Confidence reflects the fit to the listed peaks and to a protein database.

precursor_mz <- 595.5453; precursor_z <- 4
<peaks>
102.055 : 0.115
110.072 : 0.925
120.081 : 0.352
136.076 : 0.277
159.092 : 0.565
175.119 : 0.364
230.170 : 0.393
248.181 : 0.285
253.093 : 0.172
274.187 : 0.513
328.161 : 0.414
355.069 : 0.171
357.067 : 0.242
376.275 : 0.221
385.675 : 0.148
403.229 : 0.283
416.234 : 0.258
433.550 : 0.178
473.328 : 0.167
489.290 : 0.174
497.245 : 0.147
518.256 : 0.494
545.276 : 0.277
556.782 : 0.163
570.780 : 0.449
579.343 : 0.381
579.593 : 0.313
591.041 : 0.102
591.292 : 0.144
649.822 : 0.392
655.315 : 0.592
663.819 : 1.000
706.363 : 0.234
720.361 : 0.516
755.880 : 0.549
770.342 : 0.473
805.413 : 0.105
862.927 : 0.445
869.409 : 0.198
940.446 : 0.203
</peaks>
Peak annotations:
  175.119 y1 +R
  274.187 y2 +V
  403.229 y3 +E
  518.256 y4 +D
  655.315 y5 +H
  328.161 y5^2
  770.342 y6 +D
  385.675 y6^2
  869.409 y7 +V
  940.446 y8 +A
  416.234 b2 +[TMT6plex]-AD
  545.276 b3 +E
  497.245 b6^2 +YRE
  570.780 b7^2 +F
  663.819 b8^2 +W
  720.361 b9^2 +I
  755.880 b10^2 +A
  805.413 b11^2 +V
  862.927 b12^2 +D
  591.041 prec-H2O^4
  591.292 prec-NH3^4
  253.093 DH internal
  102.055 immonium E
  110.072 immonium H
  120.081 immonium F
  136.076 immonium Y
  159.092 immonium W
  230.170 cleaved tag
Best hit: [TMT6plex]-ADEYREFWIAVDHDEVR (prob. 0.99)
Modified residues: a TMT 6/10/11-plex tag on the N-terminus | Calculated monoisotopic mass: 2378.1494 Da | Mass error: +1.1 ppm | Explained intensity: 78% | Backbone bonds with an ion: 13 of 16 | Protein: Farnesoic acid O-methyltransferase (FAMeT, D0ENM5) | Protein positions: 85-101 | Specificity: one end was not made by the enzyme | Residues the ladder does not order: A1-D2, Y4-E6

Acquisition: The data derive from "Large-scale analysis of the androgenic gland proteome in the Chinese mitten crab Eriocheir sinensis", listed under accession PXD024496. The sample was prepared from Eriocheir sinensis. Sample details: material: androgenic gland. Proteolytic enzyme: trypsin. Acquired on Q Exactive HF with HCD.